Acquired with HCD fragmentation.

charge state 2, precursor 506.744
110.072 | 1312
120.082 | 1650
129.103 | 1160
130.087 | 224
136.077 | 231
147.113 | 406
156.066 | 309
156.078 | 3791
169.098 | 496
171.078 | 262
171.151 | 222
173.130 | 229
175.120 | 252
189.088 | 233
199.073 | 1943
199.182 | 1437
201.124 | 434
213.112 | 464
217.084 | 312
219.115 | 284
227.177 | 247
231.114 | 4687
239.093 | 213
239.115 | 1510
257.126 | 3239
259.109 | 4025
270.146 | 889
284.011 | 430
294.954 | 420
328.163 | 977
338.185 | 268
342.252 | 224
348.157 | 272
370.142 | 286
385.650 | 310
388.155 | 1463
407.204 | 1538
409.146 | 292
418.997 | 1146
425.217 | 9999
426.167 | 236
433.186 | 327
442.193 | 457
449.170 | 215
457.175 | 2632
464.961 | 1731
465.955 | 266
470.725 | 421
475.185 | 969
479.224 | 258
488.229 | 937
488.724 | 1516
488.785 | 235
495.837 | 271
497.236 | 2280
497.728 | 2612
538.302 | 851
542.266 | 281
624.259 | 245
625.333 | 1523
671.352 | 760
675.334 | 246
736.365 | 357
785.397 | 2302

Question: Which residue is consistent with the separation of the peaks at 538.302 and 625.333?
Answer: Delta = 87.031; match: serine (S) (residue mass 87.032).

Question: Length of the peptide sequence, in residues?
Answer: Its length is 9 residues.

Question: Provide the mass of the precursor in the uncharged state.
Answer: Computed: 1011.473 Da. Method: (m/z − 1.00728) × 2.

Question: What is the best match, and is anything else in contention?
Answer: (-17.03)-QFESLPATH
Confidence in the match: confident

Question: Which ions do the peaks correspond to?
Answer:
110.072  immonium H
120.082  immonium F
156.078  y1
169.098  PA internal
173.130  SL-CO internal
189.088  ES-CO internal
199.073  ES-H2O internal
201.124  SL internal
213.112  y4++
217.084  ES internal
231.114  a2
239.115  y2-H2O
257.126  y2
259.109  b2
270.146  PAT internal
328.163  y3
370.142  b3-H2O
388.155  b3
407.204  y4-H2O
425.217  y4
457.175  b4-H2O
475.185  b4
538.302  y5
625.333  y6
736.365  y7-H2O

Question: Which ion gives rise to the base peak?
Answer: Assignment for m/z 425.217: y4, i.e. the last 4 residues (PATH), charge 1+.

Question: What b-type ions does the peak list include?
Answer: b2, b3 and b4.

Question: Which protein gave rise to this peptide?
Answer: Metastasis-associated protein MTA2 (MTA2, O94776), residues 93 to 101.

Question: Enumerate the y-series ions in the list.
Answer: y1, y2, y3, y4, y5 and y6.